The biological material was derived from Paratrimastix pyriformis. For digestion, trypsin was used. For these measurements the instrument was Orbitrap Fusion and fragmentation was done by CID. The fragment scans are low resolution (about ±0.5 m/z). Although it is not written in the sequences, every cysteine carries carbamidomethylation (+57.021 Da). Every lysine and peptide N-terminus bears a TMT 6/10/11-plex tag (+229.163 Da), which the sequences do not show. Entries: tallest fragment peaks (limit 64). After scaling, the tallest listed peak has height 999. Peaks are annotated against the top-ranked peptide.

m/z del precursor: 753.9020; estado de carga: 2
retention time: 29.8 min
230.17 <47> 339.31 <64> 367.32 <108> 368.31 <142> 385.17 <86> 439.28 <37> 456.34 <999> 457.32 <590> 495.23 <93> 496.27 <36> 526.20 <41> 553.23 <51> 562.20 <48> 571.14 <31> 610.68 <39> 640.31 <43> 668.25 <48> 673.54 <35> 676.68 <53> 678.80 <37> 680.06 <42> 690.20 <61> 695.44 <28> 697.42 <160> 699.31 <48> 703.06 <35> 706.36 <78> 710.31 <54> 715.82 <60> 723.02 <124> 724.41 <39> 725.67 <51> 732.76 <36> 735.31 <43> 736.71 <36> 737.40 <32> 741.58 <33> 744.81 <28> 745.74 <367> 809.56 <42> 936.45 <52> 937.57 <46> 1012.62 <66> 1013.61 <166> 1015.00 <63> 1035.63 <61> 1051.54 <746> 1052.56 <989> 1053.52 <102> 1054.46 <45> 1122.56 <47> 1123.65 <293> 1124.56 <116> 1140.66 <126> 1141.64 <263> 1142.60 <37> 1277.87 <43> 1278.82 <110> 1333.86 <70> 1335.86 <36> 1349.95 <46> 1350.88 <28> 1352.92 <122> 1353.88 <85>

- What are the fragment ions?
  y3 +PLR (385.17); y4 +A (456.34); y9 (1012.62); y10 +Q (1140.66); b1 +H (367.32); b2 +Q (495.23); b6 (936.45); b7 +D (1051.54); y3-NH3 (368.31); y4-NH3 (439.28); y7-H2O (809.56); y10-NH3 (1123.65); a1 (339.31); parent-NH3++ (745.74); b2 isotope (496.27); y10-NH3 isotope (1124.56)

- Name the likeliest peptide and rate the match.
  * HQGQQQDAPLR	99%

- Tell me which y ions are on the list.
  y3, y4, y9 and y10.

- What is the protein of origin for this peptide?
  tryptophan--tRNA ligase (PAPYR_5765, A0ABQ8UH60), residues 250 to 260.

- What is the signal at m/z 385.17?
  Ion: y3. m/z: 385.17. Corresponds to the last 3 residues (PLR), charge 1+.